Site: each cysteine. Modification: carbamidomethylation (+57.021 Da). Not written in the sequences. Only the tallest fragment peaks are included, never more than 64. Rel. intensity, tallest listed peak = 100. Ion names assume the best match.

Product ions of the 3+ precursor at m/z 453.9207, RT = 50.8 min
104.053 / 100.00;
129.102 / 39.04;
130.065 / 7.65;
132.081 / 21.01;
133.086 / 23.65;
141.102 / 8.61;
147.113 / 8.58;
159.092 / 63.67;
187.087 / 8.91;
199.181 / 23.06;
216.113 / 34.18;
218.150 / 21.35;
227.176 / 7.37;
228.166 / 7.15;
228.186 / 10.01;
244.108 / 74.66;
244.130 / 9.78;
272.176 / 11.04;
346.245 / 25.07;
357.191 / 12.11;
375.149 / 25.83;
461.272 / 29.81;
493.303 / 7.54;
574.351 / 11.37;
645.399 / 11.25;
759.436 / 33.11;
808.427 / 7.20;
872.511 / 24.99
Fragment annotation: 147.113 y1 | 218.150 y2 | 346.245 y3 | 461.272 y4 | 574.351 y5 | 645.399 y6 | 759.436 y7 | 872.511 y8 | 493.303 y9²⁺ | 375.149 b3 | 129.102 y1-H2O | 199.181 int. LL-CO | 216.113 int. GW-CO | 227.176 int. LL | 244.108 int. GW | 244.130 int. DK | 357.191 int. GWL | 104.053 Imm-M | 159.092 Imm-W
Call: MGWLLNAIDKAK, probability 0.99
Molecular formula: C62H102N16O16S | Calculated monoisotopic mass: 1358.7380 Da | Precursor error: +1.6 ppm | Explained intensity: 84% | Bonds covered: 9 of 11 | Protein: M16 family peptidase (CCNA_02661, A0A0H3CB39) | Residues: 165-176 | Taxon: Caulobacter vibrioides | Order not fixed by the main ion series: M1-W3

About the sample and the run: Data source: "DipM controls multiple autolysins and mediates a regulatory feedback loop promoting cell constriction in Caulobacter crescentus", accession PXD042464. The sample was sourced from Caulobacter vibrioides. Recorded for this sample: strain: NA1000 derivative; material: cells; extract: anti-FLAG co-immunoprecipitation after formaldehyde crosslinking. Protein cleavage by trypsin. Acquisition details: instrument Q Exactive Plus, fragmentation HCD.